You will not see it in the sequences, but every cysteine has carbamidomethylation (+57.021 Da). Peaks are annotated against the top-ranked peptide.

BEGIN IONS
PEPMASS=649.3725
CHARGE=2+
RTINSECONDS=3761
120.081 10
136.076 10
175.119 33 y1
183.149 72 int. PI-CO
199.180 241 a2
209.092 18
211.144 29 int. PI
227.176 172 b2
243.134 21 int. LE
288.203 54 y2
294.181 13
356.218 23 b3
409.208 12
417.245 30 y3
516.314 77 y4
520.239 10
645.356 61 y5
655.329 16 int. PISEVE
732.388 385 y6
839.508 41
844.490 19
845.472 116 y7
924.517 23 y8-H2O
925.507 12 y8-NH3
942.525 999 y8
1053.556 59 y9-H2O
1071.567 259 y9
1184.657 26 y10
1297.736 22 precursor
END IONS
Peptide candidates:
  LLEPISEVEIR (0.99)
Mods: none | Theoretical neutral mass: 1296.7289 Da | Mass error: +1.2 ppm | Share of listed intensity explained: 95% | Bond coverage: 10 of 10 | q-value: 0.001 | Observed mass: 1296.730 Da | Termini: one end was not made by the enzyme

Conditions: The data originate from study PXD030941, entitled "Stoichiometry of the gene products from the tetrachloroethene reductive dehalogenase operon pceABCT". The digestion used trypsin. Note that the instrument was Orbitrap Exploris 480.